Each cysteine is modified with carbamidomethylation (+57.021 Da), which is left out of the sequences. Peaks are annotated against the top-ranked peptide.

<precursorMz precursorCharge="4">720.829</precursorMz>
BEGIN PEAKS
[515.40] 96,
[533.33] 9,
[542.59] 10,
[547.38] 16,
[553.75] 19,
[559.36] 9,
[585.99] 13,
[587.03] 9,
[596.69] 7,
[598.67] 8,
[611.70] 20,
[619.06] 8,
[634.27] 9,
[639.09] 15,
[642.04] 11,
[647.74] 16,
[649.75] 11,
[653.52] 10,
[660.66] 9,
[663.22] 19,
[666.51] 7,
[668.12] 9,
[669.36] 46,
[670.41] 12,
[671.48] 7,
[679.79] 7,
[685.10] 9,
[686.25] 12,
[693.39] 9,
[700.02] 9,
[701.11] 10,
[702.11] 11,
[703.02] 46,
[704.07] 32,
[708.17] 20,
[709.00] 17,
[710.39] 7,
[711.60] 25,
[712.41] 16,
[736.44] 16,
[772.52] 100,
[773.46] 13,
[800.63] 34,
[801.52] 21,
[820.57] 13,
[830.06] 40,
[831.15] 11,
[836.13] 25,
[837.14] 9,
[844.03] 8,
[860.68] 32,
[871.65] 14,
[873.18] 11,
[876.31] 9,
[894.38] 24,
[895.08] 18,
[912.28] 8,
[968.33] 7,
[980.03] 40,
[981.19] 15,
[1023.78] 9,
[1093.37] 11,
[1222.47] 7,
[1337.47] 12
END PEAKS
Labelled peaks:
  666.51 y12^2
  772.52 y14^2 +PD
  515.40 y14^3
  830.06 y15^2 +D
  894.38 y16^2 +E
  596.69 y16^3
  1093.37 b8
  547.38 b8^2
  1222.47 b9 +E
  1337.47 b10 +D
  669.36 b10^2
  860.68 b14^2 or y22^3
Proposed sequence: DWDDREYIEDPDAVKPEGYDSIPR 0.90
Modified residues: none | Chemical formula: C126H182N32O46 | Bond coverage: 4 of 23 | Measured neutral mass: 2879.287 Da | Order taken from the database: D1-I8, P11-D12, A13-R24

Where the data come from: The digestion used trypsin. Method used for fragmentation: CID. Low-resolution MS/MS; allow 0.5 m/z on fragment masses.